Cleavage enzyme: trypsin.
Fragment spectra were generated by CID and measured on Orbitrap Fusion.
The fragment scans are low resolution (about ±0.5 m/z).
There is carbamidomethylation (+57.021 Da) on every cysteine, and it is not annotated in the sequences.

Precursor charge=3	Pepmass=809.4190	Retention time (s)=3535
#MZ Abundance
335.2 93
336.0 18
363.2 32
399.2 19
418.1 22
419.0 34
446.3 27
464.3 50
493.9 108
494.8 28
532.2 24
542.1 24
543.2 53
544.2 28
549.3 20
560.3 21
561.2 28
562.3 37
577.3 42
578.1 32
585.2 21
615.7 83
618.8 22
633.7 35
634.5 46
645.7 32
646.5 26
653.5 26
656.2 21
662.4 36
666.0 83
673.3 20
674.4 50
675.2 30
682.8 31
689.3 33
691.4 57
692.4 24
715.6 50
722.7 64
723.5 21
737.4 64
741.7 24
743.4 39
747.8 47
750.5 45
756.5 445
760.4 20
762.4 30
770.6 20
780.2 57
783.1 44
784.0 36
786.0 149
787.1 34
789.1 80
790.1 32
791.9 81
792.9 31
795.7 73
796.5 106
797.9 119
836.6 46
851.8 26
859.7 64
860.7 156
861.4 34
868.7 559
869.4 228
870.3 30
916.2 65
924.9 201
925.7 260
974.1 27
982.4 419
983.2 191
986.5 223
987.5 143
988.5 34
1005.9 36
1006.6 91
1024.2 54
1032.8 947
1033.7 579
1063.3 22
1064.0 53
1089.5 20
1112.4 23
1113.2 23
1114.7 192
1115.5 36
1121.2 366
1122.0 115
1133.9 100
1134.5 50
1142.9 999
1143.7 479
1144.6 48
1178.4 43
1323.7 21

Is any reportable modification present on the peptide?
Modifications to report: none.

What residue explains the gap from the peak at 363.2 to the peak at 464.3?
The separation is 101.1, consistent with threonine (T) at residue mass 101.0.

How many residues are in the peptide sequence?
Number of residues: 22.

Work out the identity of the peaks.
1142.9: y20^2, 1032.8: y18^2, 868.7: y15^2, 982.4: y17^2, 986.5: y8, 924.9: y16^2, 786.0: y21^3, 987.5: y8+i, 493.9: y8^2, 1133.9: y20-18^2 or y20-17^2, 335.2: a4, 666.0: y12^2, 615.7: y11^2, 691.4: b7, 464.3: b5, 363.2: b4, 446.3: b5-18, 692.4: b7+i, 673.3: b7-18, 760.4: y6

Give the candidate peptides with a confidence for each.
AAGYTNIEYLTGSVPEDQLKEK
Chance of being right: 0.99
Competing matches: none close